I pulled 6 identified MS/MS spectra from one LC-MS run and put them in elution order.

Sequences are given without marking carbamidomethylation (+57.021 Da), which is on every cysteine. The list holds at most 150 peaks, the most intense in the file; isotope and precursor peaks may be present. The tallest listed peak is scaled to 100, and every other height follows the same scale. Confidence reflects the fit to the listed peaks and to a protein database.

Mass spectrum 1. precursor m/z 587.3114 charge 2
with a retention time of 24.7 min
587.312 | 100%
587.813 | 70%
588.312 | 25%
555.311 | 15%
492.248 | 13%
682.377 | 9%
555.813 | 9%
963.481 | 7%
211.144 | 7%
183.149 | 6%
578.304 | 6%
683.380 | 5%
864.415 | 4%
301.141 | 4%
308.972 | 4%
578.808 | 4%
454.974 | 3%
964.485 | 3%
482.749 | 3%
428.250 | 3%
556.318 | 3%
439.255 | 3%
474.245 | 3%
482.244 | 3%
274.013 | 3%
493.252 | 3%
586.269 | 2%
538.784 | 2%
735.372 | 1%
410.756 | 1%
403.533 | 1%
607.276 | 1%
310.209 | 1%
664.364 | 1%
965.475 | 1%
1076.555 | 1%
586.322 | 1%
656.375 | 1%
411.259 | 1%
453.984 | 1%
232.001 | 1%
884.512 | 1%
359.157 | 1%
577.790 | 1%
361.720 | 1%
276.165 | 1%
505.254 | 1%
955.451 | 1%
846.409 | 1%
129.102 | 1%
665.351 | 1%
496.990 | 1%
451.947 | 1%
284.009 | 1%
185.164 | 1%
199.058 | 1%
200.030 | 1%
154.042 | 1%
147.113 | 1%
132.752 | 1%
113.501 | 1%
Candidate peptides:
* PLVEKDPTM[Oxidation]K	99%
Calculated mass: 1172.6111 Da
Share of listed intensity explained: 89%
Cleavages seen: 7 of 9
From protein: C-Jun-amino-terminal kinase-interacting protein 3 (MAPK8IP3, Q9UPT6)
Residues: 697-706
Taxon: Homo sapiens
Interpreted peaks:
587.312  prec++
587.813  prec++ isotope
588.312  prec++ 2nd isotope
555.311  prec-CH4SO++
492.248  y_4
682.377  b_6
555.813  prec-CH4SO++ isotope
963.481  y_8
211.144  b_2
183.149  a_2
578.304  prec-H2O++
683.380  b_6 isotope
864.415  y_7
578.808  prec-H2O++ isotope
964.485  y_8 isotope
482.749  y_8++ isotope
428.250  y_4-CH4SO
556.318  prec-CH4SO++ 2nd isotope
439.255  b_4
482.244  y_8++
493.252  y_4 isotope
538.784  y_9++
735.372  y_6
607.276  y_5
310.209  b_3
664.364  b_6-H2O
1076.555  y_9
411.259  a_4
505.254  b_9-H2O++
846.409  y_7-H2O
129.102  y_1-H2O
665.351  b_6-NH3
147.113  y_1

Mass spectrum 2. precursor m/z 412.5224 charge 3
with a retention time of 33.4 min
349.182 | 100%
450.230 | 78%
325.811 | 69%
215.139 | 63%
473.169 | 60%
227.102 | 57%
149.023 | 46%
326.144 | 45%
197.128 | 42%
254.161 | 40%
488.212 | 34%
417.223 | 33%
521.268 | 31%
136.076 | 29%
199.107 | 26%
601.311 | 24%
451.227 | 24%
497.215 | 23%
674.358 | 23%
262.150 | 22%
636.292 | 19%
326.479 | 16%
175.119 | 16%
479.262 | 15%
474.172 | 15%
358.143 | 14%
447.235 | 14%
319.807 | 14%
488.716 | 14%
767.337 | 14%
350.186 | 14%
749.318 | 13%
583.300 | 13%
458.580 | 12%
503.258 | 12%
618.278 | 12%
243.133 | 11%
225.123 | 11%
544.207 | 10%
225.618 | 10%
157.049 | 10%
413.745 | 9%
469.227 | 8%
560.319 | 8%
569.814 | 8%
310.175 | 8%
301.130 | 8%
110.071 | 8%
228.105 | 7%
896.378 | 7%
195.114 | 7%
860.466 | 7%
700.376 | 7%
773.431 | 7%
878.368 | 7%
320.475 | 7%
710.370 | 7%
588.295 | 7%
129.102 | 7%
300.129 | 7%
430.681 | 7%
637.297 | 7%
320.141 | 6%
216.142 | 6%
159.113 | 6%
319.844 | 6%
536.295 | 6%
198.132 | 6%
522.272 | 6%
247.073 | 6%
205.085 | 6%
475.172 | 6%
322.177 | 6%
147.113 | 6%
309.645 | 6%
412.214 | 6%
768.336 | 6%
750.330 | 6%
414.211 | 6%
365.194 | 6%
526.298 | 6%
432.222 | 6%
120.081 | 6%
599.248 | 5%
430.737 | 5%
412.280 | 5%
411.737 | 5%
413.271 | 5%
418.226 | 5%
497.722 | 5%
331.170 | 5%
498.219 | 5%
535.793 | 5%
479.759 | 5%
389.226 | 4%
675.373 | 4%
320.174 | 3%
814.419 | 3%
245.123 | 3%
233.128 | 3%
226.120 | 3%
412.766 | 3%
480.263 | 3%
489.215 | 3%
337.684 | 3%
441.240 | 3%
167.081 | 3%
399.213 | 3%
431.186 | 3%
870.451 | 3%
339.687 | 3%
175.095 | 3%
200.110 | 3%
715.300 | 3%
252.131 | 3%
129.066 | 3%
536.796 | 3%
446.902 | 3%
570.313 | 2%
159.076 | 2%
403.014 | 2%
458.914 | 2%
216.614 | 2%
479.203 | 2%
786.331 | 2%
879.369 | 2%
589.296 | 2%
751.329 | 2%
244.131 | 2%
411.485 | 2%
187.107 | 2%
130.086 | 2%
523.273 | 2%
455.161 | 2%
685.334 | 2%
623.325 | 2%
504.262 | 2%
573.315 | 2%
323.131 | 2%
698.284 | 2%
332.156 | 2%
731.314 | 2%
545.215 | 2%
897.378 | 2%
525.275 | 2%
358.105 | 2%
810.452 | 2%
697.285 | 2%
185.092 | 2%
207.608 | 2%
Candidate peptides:
* ELPEMDATSSR	99%
Calculated mass: 1234.5500 Da
Share of listed intensity explained: 50%
Cleavages seen: 9 of 10
From protein: C-Jun-amino-terminal kinase-interacting protein 3 (MAPK8IP3, Q9UPT6)
Residues: 762-772
Taxon: Homo sapiens
Interpreted peaks:
349.182  y_3
450.230  y_4
215.139  a_2
473.169  int. PEMD
227.102  int. PE
488.212  y_9-H2O++
521.268  y_5
199.107  int. PE-CO
497.215  y_9++
262.150  y_2
636.292  y_6
175.119  y_1
474.172  int. PEMD isotope
358.143  int. PEM
488.716  y_9-H2O++ isotope
767.337  y_7
350.186  y_3 isotope
749.318  y_7-H2O
503.258  y_5-H2O
618.278  y_6-H2O
243.133  b_2
225.123  b_2-H2O
544.207  int. PEMDA
225.618  y_4++
469.227  b_4
228.105  int. PE isotope
896.378  y_8
878.368  y_8-H2O
637.297  y_6 isotope
216.142  a_2 isotope
522.272  y_5 isotope
247.073  int. MD
475.172  int. PEMD 2nd isotope
322.177  b_3-H2O
309.645  y_6-H2O++
768.336  y_7 isotope
432.222  y_4-H2O
497.722  y_9++ isotope
331.170  y_3-H2O
498.219  y_9++ 2nd isotope
245.123  y_2-NH3
226.120  y_4++ isotope
489.215  y_9-H2O++ 2nd isotope
175.095  y_3++
200.110  int. PE-CO isotope
715.300  b_6
252.131  y_5-H2O++
216.614  y_4-H2O++
786.331  b_7
879.369  y_8-H2O isotope
523.273  y_5 2nd isotope
504.262  y_5-H2O isotope
332.156  y_3-NH3
545.215  int. PEMDA isotope
897.378  y_8 isotope
697.285  b_6-H2O

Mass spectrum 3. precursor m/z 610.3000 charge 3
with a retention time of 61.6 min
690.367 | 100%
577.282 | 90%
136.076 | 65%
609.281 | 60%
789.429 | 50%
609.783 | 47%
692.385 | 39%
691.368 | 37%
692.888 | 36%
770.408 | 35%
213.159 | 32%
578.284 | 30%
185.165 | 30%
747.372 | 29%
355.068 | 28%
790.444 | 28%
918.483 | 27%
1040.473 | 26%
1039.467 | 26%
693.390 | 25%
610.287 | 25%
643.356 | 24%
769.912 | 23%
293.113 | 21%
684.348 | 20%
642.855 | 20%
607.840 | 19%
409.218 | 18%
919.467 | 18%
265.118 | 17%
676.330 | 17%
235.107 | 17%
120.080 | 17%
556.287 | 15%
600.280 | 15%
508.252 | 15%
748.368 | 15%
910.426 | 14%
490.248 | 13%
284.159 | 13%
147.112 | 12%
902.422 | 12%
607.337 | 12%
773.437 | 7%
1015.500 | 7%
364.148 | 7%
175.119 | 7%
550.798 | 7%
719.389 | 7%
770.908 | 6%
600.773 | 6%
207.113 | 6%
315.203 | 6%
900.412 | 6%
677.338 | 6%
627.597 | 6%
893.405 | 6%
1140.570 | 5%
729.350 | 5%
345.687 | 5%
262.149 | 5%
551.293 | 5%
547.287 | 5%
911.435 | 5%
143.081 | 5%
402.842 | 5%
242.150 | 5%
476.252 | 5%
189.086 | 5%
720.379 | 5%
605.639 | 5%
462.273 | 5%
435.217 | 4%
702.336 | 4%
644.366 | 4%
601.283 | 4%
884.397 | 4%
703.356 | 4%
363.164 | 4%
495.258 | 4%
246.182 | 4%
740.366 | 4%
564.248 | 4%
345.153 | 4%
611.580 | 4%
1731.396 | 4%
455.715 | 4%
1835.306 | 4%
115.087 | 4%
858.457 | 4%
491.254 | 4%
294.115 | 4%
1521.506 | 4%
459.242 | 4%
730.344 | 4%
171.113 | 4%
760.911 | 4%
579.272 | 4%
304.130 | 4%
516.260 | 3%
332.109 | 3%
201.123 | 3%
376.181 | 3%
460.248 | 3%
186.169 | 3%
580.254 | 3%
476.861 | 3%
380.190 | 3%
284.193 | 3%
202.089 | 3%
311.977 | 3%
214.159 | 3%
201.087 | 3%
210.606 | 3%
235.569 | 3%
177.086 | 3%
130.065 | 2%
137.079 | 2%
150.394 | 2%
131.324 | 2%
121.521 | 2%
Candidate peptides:
* FSQLAEAYEVLSDEVK at M+1	90%
Calculated mass: 1826.8938 Da
Share of listed intensity explained: 49%
Cleavages seen: 13 of 15
From protein: DnaJ homolog subfamily A member 3, mitochondrial (DNAJA3, Q96EY1)
Residues: 135-150
Taxon: Homo sapiens
Interpreted peaks:
690.367  y_6
577.282  y_5
136.076  immonium Y
789.429  y_7
691.368  y_6 isotope
213.159  int. VL
578.284  y_5 isotope
185.165  int. VL-CO
747.372  b_7
918.483  y_8
1040.473  b_9 isotope
1039.467  b_9
293.113  int. YE
265.118  int. YE-CO
676.330  b_6
235.107  b_2
120.080  immonium F
910.426  b_8
490.248  y_4
147.112  y_1
364.148  int. EAY
207.113  a_2
677.338  b_6 isotope
893.405  b_8-NH3
729.350  b_7-H2O
345.687  y_6++
547.287  b_5
911.435  b_8 isotope
242.150  int. QL
476.252  b_4
363.164  b_3
246.182  y_2
345.153  b_3-H2O
491.254  y_4 isotope
294.115  int. YE isotope
730.344  b_7-NH3
332.109  int. SDE
201.123  int. LS
186.169  int. VL-CO isotope
201.087  int. AE
137.079  immonium Y isotope

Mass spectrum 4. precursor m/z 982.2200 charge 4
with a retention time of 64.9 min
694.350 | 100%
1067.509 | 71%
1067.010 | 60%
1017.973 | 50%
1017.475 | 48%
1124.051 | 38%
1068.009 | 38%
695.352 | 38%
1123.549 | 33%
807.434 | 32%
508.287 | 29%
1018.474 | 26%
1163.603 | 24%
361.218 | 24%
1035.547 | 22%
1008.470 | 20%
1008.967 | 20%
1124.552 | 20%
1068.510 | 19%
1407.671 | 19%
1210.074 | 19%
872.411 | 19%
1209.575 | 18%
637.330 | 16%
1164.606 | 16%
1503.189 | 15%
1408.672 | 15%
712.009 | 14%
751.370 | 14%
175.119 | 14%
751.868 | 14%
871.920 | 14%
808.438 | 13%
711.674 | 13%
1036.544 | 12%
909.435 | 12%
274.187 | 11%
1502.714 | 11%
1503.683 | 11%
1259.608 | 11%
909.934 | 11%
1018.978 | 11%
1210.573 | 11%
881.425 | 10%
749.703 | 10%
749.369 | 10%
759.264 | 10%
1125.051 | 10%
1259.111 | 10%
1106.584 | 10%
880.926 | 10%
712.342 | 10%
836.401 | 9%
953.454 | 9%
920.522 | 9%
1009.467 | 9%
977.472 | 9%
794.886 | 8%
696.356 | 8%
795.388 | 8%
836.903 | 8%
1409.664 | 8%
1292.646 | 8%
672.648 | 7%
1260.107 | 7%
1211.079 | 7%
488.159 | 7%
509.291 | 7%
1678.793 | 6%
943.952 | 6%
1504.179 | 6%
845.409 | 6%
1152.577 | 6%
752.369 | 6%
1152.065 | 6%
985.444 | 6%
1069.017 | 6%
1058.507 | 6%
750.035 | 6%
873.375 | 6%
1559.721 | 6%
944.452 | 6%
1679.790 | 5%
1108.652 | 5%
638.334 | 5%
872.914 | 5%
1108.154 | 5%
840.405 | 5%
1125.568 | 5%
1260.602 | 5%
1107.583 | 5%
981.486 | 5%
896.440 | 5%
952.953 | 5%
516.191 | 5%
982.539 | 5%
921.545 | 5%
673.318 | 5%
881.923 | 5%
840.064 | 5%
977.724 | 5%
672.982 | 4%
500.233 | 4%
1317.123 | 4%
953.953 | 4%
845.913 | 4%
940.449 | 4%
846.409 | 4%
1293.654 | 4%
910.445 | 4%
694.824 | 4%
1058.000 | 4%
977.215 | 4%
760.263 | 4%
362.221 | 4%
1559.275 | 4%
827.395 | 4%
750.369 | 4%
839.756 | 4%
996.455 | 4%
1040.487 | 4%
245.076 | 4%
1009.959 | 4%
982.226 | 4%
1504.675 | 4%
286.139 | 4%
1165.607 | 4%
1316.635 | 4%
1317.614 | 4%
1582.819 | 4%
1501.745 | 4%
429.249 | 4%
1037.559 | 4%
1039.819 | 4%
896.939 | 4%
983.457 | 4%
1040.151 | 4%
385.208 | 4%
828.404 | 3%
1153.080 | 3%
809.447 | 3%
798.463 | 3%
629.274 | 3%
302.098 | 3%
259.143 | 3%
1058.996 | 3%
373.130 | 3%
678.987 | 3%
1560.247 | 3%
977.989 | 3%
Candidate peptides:
* [Acetyl]-AFGINTDSLYHELSTAGSEVIGDVDEGADLLGEFSVR	90%
Calculated mass: 3924.8541 Da
Share of listed intensity explained: 31%
Cleavages seen: 16 of 36
From protein: C-Jun-amino-terminal kinase-interacting protein 3 (MAPK8IP3, Q9UPT6)
Residues: 374-410
Taxon: Homo sapiens
Interpreted peaks:
694.350  y_6
695.352  y_6 isotope
807.434  y_7
508.287  y_4
1163.603  y_11
361.218  y_3
1035.547  y_9
1407.671  y_13
637.330  y_5
1164.606  y_11 isotope
1408.672  y_13 isotope
175.119  y_1
808.438  y_7 isotope
1036.544  y_9 isotope
274.187  y_2
1106.584  y_10
920.522  y_8
696.356  y_6 2nd isotope
1409.664  y_13 2nd isotope
1292.646  y_12
509.291  y_4 isotope
1678.793  y_16
1679.790  y_16 isotope
638.334  y_5 isotope
1107.583  y_10 isotope
896.440  y_17++
953.953  y_36++++
1293.654  y_12 isotope
362.221  y_3 isotope
982.226  prec++++
286.139  int. IGD
1165.607  y_11 2nd isotope
896.939  y_17++ isotope
385.208  int. VIGD
809.447  y_7 2nd isotope
302.098  int. DEG

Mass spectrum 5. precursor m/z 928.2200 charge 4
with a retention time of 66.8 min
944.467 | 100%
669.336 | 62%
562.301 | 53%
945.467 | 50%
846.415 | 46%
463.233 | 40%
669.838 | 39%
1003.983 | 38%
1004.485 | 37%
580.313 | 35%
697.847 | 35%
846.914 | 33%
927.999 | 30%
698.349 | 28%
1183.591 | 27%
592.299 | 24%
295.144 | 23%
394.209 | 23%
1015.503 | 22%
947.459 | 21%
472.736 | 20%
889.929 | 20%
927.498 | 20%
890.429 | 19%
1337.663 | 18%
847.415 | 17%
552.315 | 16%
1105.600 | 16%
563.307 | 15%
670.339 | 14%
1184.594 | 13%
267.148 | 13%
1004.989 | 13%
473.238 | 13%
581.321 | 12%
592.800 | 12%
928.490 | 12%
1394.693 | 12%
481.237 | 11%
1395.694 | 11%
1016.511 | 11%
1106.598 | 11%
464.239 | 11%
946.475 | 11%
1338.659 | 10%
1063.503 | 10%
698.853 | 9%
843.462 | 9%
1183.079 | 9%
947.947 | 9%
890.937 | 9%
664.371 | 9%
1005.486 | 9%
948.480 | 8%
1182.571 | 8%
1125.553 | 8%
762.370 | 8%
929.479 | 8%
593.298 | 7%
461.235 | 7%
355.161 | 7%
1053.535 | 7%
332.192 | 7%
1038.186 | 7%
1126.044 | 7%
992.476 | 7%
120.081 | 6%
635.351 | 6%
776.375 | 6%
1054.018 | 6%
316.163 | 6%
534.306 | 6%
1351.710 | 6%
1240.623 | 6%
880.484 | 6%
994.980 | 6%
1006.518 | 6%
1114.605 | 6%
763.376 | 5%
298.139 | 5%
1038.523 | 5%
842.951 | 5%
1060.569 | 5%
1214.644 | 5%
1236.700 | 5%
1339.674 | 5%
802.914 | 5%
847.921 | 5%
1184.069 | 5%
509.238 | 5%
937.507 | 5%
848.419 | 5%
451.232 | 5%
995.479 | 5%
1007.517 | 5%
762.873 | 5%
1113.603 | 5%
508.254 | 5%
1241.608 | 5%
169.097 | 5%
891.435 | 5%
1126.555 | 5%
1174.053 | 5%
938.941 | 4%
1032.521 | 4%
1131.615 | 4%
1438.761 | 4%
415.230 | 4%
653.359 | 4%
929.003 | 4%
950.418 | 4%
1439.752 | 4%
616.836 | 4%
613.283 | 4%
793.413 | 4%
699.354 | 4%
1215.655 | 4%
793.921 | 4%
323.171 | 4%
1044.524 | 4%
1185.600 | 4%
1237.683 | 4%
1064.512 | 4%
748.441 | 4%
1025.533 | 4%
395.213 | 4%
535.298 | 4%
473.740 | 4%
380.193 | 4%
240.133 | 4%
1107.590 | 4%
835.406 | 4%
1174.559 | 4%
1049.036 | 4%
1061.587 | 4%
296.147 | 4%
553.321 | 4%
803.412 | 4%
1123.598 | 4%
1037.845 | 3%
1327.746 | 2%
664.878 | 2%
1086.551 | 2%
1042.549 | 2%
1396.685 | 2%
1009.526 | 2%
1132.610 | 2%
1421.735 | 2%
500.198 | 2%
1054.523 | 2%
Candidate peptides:
* FFVSVPGNVLATLN[Deamidated]GSVLDSPAEGPGPAAPASEVEGQK	85%
* FFVSVPGNVLATLNGSVLDSPAEGPGPAAPASEVEGQK at M+1	15%
Calculated mass: 3708.8523 Da
Share of listed intensity explained: 75%
Cleavages seen: 21 of 37
From protein: C-Jun-amino-terminal kinase-interacting protein 3 (MAPK8IP3, Q9UPT6)
Residues: 1241-1278
Taxon: Homo sapiens
Interpreted peaks for the leading candidate:
944.467  y_9
669.336  y_14++
562.301  b_5-H2O
945.467  y_9 isotope
846.415  y_18++
463.233  b_4-H2O
669.838  y_14++ isotope
1003.983  y_21++
1004.485  y_21++ isotope
580.313  b_5
697.847  y_15++
846.914  y_18++ isotope
698.349  y_15++ isotope
1183.591  y_12
592.299  y_12++
295.144  b_2
394.209  b_3
1015.503  y_10
472.736  y_9++
889.929  y_19++
890.429  y_19++ isotope
1337.663  y_14
847.415  y_18++ 2nd isotope
552.315  a_5
563.307  b_5-H2O isotope
670.339  y_14++ 2nd isotope
1184.594  y_12 isotope
267.148  a_2
1004.989  y_21++ 2nd isotope
473.238  y_9++ isotope
581.321  b_5 isotope
592.800  y_12++ isotope
1394.693  y_15
481.237  b_4
1395.694  y_15 isotope
1016.511  y_10 isotope
464.239  b_4-H2O isotope
946.475  y_9 2nd isotope
1338.659  y_14 isotope
698.853  y_15++ 2nd isotope
890.937  y_19++ 2nd isotope
1005.486  y_21++ 3rd isotope
1125.553  y_24++
762.370  y_16++
593.298  y_12++ 2nd isotope
461.235  y_4
355.161  int. PAEG
332.192  y_3
120.081  immonium F
776.375  y_7
1240.623  y_13
994.980  y_21-H2O++
1114.605  b_11-NH3
763.376  y_16++ 2nd isotope
298.139  int. PAE
1060.569  b_10
1214.644  b_12-H2O
847.921  y_18++ 3rd isotope
509.238  int. PAEGPG
995.479  y_21-H2O++ isotope
762.873  y_16++ isotope
1113.603  b_11-H2O
508.254  y_10++
169.097  int. PA
891.435  y_19++ 3rd isotope
1174.053  y_25-H2O++
938.941  y_20-NH3++
1131.615  b_11
613.283  int. PASEVE
699.354  y_15++ 3rd isotope
1215.655  b_12-H2O isotope
323.171  int. PGPA
1044.524  y_22-H2O++
1185.600  y_12 2nd isotope
395.213  b_3 isotope
473.740  y_9++ 2nd isotope
240.133  int. PAA
1174.559  y_25-H2O++ isotope
296.147  b_2 isotope
553.321  a_5 isotope
1327.746  b_13-H2O
1086.551  y_11
1396.685  y_15 2nd isotope
1132.610  b_11 isotope

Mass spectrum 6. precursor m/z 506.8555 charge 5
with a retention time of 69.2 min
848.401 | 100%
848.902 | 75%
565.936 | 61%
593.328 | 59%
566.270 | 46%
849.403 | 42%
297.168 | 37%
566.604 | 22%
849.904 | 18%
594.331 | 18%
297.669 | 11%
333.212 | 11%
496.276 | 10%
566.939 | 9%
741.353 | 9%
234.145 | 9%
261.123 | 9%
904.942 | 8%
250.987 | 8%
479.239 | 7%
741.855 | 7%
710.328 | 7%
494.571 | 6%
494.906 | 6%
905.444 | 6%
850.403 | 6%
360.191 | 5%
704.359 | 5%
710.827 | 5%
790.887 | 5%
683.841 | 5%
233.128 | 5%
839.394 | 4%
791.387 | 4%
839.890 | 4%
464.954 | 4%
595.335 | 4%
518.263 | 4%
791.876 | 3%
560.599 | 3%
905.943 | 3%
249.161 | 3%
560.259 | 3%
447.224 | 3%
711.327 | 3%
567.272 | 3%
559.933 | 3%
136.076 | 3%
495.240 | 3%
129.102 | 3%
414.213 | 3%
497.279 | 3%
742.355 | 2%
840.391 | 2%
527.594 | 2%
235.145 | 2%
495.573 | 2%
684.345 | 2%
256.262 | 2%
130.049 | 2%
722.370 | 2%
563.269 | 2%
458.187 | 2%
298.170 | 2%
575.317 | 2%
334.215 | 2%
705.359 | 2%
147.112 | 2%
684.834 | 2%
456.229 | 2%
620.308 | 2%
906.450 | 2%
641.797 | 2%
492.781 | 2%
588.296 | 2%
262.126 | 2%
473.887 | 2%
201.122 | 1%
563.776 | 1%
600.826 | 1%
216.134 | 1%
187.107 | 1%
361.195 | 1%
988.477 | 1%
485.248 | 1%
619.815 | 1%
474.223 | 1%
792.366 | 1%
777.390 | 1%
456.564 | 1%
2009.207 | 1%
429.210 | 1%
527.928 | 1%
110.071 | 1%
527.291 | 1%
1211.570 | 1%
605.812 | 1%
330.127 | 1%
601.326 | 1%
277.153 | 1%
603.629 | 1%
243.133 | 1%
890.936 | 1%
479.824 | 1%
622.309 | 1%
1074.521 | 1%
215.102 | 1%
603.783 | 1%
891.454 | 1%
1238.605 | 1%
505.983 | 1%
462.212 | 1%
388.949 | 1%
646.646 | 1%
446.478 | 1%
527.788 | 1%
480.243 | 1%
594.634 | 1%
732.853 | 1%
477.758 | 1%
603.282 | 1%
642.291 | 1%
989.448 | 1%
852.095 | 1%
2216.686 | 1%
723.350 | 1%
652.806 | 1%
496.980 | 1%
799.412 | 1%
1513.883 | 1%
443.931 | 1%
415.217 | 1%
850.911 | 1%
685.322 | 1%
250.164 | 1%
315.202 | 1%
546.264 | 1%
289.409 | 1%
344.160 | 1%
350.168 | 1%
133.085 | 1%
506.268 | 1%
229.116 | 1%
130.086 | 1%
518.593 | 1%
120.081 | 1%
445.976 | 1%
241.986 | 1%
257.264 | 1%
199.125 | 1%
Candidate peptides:
* LYHAHTHQHLQDVDIEPYVSK	99%
Calculated mass: 2529.2401 Da
Share of listed intensity explained: 87%
Cleavages seen: 18 of 20
From protein: C-Jun-amino-terminal kinase-interacting protein 3 (MAPK8IP3, Q9UPT6)
Residues: 1113-1133
Taxon: Homo sapiens
Interpreted peaks:
848.401  b_14++
848.902  b_14++ isotope
565.936  b_14+++
593.328  y_5
566.270  b_14+++ isotope
849.403  b_14++ 2nd isotope
297.168  y_5++
566.604  b_14+++ 2nd isotope
849.904  b_14++ 3rd isotope
594.331  y_5 isotope
297.669  y_5++ isotope
333.212  y_3
496.276  y_4
566.939  b_14+++ 3rd isotope
741.353  b_12++
234.145  y_2
261.123  int. PY
904.942  b_15++
741.855  b_12++ isotope
494.571  b_12+++
494.906  b_12+++ isotope
905.444  b_15++ isotope
360.191  int. PYV
704.359  y_6-H2O
790.887  b_13++
683.841  b_11++
233.128  int. PY-CO
839.394  b_14-H2O++
791.387  b_13++ isotope
839.890  b_14-H2O++ isotope
595.335  y_5 2nd isotope
905.943  b_15++ 2nd isotope
249.161  a_2
447.224  int. PYVS
136.076  immonium Y
495.240  b_12+++ 2nd isotope
129.102  y_1-H2O
414.213  b_3
497.279  y_4 isotope
742.355  b_12++ 2nd isotope
840.391  b_14-H2O++ 2nd isotope
527.594  b_13+++
495.573  b_12+++ 3rd isotope
684.345  b_11++ isotope
722.370  y_6
563.269  b_9++
458.187  int. QDVD
298.170  y_5++ 2nd isotope
575.317  y_5-H2O
334.215  y_3 isotope
705.359  y_6-H2O isotope
147.112  y_1
456.229  b_11+++
906.450  b_15++ 3rd isotope
262.126  int. PY isotope
201.122  int. DI-CO
216.134  y_2-H2O
187.107  int. VS
361.195  int. PYV isotope
988.477  b_8
485.248  b_4
619.815  b_10++
456.564  b_11+++ isotope
527.928  b_13+++ isotope
110.071  immonium H
330.127  int. DVD
277.153  b_2
603.629  b_15+++
243.133  int. IE
622.309  b_5
215.102  int. DV
1238.605  b_10
646.646  b_16+++
723.350  b_6
415.217  b_3 isotope
250.164  a_2 isotope
315.202  y_3-H2O
350.168  int. YVS
229.116  int. DI
130.086  y_1-NH3

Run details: The sample derives from Homo sapiens. Enzyme used for proteolysis: trypsin. Method used for fragmentation: HCD.